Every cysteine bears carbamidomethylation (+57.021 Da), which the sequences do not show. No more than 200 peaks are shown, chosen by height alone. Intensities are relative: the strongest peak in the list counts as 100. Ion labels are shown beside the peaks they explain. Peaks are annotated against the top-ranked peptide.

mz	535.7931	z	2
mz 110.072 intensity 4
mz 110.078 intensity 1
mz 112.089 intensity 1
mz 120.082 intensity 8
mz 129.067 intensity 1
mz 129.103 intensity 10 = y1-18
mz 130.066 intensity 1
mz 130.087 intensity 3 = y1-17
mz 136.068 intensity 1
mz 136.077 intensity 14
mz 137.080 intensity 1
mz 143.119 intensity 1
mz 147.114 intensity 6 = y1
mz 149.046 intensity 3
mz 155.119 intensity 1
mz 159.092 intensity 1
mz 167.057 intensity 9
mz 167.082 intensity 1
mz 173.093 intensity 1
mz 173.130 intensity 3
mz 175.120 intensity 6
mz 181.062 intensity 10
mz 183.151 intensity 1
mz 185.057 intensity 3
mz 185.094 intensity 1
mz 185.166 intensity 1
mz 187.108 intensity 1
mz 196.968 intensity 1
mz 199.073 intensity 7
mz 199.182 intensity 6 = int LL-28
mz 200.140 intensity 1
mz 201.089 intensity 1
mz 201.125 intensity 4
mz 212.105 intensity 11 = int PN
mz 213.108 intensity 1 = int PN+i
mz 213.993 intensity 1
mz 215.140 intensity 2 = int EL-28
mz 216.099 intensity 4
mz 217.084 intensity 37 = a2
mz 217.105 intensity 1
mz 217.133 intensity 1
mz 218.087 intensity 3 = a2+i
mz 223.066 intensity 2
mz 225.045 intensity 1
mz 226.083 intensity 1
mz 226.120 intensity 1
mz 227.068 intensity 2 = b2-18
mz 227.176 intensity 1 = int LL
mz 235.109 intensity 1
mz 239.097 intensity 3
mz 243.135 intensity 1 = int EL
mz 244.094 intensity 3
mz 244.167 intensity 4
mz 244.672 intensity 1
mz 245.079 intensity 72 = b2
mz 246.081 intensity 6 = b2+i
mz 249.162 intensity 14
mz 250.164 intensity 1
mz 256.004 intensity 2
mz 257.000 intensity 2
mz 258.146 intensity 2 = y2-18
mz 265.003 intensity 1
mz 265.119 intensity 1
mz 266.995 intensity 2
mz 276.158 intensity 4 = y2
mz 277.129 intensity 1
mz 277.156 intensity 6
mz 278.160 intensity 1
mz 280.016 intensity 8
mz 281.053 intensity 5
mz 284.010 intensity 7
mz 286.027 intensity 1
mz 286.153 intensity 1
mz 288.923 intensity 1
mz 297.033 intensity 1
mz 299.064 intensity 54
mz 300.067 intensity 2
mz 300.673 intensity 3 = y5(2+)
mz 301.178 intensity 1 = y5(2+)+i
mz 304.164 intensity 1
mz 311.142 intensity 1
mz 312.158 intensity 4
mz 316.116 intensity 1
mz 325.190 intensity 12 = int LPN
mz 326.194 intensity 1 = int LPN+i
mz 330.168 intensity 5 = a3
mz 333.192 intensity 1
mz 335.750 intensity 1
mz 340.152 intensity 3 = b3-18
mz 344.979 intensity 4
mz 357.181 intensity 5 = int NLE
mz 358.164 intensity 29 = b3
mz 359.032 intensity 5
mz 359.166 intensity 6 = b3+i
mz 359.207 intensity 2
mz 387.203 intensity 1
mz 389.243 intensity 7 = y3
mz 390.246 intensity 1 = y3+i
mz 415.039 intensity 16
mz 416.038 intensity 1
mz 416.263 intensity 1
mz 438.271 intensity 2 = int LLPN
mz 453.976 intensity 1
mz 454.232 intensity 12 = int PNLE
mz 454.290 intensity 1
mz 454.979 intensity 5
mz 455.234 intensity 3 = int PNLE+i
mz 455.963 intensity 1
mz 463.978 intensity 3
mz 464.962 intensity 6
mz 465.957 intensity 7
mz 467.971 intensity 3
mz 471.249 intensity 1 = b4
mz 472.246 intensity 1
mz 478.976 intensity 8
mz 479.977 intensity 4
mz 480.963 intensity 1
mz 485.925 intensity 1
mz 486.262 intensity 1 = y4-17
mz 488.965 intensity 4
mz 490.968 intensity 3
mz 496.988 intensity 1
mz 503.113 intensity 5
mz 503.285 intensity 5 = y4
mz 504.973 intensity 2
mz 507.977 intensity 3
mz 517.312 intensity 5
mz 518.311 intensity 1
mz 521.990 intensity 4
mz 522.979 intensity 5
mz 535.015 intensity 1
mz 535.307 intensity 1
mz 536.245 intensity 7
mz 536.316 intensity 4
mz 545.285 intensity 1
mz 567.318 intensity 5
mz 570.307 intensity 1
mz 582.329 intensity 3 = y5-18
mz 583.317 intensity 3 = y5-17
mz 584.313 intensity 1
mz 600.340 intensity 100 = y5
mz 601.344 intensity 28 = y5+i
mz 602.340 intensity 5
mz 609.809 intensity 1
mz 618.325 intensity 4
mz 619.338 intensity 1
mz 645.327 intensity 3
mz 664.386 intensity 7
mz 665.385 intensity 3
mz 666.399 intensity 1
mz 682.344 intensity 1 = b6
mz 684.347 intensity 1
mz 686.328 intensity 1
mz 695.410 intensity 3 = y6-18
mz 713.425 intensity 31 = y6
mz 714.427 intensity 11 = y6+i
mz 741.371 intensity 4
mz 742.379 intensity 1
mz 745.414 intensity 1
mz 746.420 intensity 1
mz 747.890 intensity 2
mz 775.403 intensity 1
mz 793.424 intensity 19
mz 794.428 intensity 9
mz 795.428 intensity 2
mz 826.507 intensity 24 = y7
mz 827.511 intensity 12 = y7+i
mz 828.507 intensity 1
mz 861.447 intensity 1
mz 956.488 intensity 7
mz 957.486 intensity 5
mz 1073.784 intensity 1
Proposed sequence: N[+0.9840]ELLPNLEK [fairly high, 90%]; or N[+0.9840]ELIPNLEK [very low, 10%]
PTMs: deamidation on N1
Theoretical neutral mass: 1069.5655 Da
Intensity explained: 53%
Measured neutral mass: 1069.572 Da
Order not fixed by the main ion series: N1-E2

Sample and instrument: Source organism: Homo sapiens. Proteolytic enzyme: trypsin. MS/MS fragmentation: HCD.